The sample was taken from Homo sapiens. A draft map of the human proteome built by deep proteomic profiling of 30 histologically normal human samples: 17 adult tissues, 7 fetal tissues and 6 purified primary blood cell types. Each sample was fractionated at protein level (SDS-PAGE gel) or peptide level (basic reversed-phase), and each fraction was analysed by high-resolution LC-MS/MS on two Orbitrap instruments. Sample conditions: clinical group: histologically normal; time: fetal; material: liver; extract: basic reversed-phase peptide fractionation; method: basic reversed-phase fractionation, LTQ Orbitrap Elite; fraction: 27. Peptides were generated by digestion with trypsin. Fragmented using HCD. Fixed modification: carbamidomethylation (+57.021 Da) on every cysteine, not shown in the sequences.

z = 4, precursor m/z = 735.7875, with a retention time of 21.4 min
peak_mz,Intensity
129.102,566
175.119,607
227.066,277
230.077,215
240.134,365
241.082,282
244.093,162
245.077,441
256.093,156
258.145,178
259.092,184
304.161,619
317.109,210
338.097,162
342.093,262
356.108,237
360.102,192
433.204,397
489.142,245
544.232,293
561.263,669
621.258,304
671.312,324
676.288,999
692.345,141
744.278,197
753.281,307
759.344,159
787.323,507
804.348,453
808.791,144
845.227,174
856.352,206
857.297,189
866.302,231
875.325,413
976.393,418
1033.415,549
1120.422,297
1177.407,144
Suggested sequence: EKEKEDDEEEEDEDASGGDQDQEER (prob. 0.99)
PTMs: none; Chemical formula: C112H170N32O61; Monoisotopic mass: 2939.1184 Da; Precursor mass error: +0.8 ppm; Backbone bonds with an ion: 11 of 24
Fragment assignments:
mz,ion
175.119,y1
227.066,ED-H2O internal
230.077,GGD internal
240.134,b2-H2O
241.082,EE-H2O internal
244.093,DQ internal
245.077,ED internal
258.145,b2
259.092,EE internal
304.161,y2
317.109,SGGD internal
342.093,EDD-H2O internal
360.102,EDD internal
433.204,y3
489.142,EDDE internal
544.232,y4-NH3
561.263,y4
676.288,y5
744.278,b12-H2O++
759.344,b6
787.323,y6-NH3
804.348,y6
875.325,b14++
976.393,y8
1033.415,y9